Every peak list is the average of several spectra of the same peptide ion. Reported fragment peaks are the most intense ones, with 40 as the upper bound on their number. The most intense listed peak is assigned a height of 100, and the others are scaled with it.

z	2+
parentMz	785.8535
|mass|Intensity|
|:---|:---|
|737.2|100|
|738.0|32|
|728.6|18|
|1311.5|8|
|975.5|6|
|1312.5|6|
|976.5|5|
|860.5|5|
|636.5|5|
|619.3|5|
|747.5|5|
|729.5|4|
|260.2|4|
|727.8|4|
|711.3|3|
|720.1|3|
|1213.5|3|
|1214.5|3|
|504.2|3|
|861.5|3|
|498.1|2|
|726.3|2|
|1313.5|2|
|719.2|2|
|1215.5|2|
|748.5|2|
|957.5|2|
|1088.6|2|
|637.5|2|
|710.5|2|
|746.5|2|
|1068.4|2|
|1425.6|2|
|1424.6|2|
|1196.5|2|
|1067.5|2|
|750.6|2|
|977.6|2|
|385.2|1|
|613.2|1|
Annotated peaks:
mz,ion
260.2,y2 +IK
504.2,y4 +ED
619.3,y5 +D
860.5,y7 +LK
975.5,y8 +D
1088.6,y9 +I
711.3,b6
1067.5,b9 +LKD
1196.5,b10 +E
1311.5,b11 +D
1424.6,b12 +I
957.5,y8-H2O
636.5,y11-H3PO4 2+
385.2,b4-H3PO4
498.1,b5-H3PO4
613.2,b6-H3PO4
726.3,b7-H3PO4
1213.5,b11-H3PO4
737.2,parent-H3PO4 2+
861.5,y7 isotope
976.5,y8 isotope
1214.5,b11-H3PO4 isotope
1312.5,b11 isotope
Hits:
#1 SNNS(+79.97)IDLKDEDIK (probable, 85%)
#2 S(+79.97)NNSIDLKDEDIK (unlikely, 15%)
Modified residues: phosphorylation on S4 | Formula: C61H104N17O29P | Intensity explained: 67% | Cleavages seen: 8 of 12

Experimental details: Sample origin: Plasmodium falciparum. The experiment used CID for fragmentation. The fragment scans are low resolution (about ±0.5 m/z).